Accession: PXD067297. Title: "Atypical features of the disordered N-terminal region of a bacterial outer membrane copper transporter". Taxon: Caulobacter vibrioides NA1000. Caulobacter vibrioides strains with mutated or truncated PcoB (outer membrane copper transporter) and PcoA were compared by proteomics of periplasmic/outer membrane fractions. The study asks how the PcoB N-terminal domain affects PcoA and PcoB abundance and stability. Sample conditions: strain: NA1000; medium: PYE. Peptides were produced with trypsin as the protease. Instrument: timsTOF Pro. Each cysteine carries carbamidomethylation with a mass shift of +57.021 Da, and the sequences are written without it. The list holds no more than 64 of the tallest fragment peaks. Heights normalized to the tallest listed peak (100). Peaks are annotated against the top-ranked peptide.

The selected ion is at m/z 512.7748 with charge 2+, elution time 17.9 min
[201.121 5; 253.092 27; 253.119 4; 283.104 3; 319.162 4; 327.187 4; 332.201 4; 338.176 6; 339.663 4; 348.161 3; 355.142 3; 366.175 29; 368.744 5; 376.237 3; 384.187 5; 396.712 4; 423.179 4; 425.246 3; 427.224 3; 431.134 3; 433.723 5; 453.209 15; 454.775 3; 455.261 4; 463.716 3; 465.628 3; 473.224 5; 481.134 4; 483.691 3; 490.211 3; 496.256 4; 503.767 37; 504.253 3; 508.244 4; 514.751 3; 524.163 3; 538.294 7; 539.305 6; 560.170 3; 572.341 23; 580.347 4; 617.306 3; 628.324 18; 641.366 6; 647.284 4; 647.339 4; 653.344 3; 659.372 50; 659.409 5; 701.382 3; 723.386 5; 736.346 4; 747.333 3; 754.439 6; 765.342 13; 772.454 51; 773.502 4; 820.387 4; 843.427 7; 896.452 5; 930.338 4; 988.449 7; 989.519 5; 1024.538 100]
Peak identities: int IS 201.121, b2 253.092, a3 338.176, b7^2 339.663, b3-H2O 348.161, b3 366.175, b4 453.209, y9^2 455.261, precursor-H2O^2 503.767, precursor-NH3^2 504.253, y6 572.341, y7-H2O 641.366, y7 659.372, b8-H2O 747.333, y8-H2O 754.439, b8 765.342, y8 772.454, precursor 1024.538
Best candidate: DHISPAGSIK (confident, 99%)
Modifications: none
Cleavages seen: 6 of 9
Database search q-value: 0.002
Protein match: Aconitate hydratase (acnA, A0A0H3CE29)
Residues: 677-686
Precursor neutral mass: 1023.535 Da